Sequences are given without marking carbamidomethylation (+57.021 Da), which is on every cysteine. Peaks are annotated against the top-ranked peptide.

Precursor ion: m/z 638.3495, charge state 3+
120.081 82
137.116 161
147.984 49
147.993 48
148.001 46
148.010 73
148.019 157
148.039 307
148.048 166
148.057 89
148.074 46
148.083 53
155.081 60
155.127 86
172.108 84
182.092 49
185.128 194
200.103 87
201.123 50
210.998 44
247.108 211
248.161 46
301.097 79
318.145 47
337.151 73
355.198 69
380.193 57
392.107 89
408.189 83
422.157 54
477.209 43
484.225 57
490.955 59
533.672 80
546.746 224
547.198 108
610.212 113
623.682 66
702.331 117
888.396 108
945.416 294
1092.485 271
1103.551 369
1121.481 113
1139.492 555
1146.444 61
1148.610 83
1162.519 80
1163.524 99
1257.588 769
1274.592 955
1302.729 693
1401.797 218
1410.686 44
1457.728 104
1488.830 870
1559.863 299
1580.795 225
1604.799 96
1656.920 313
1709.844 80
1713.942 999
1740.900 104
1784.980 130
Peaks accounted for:
y1+ +K(+8.01) 155.127
y10+ 1302.729
y11+ +V 1401.797
y12+ +S 1488.830
y13+ +A 1559.863
y14+ +P 1656.920
y15+ +G 1713.942
y16+ +A 1784.980
b2+ +QA 200.103
y1-H2O+ 137.116
b2-H2O+ 182.092
b4-NH3+ 337.151
b5-NH3+ 408.189
b14-H2O+ 1457.728
b15-H2O+ 1604.799
b16-H2O+ 1740.900
a2+ 172.108
internal PASV 355.198
immonium F 120.081
Candidate: QAGPASVPLR(+10.01)TEEEFK(+8.01)K(+8.01)
Estimated probability: 0.99
Formula: C65[13C]18H135N15[15N]8O27
Matched intensity: 40%
Backbone bonds with an ion: 8 of 16
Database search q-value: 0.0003
Protein match: Protein disulfide-isomerase A3 (PDIA3, P30101)
Location: 131-147
Species: Homo sapiens
Neutral mass: 1912.027 Da

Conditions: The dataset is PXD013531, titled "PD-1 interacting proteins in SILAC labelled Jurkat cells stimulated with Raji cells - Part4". Species of origin: Homo sapiens. The study identifies proteins that interact with PD-1 in Jurkat T cells expressing Twin-Strep-tagged PD-1 after contact with SILAC heavy-labelled Raji B cells, expressing or lacking PD-L1, that present the superantigen SEE. Cells were analysed before stimulation and after 2 min of stimulation, in three independent replicates. Conditions of this sample: strain: Jurkat T cells with heavy-labelled Raji B cells; material: PD-1-OST affinity-purified complexes from cell lysate; extract: Strep-Tactin affinity purification. Peptides were produced with trypsin as the protease. Spectra from Orbitrap Fusion Lumos. Fragment peaks have been charge-reduced to 1+ wherever their charge could be determined.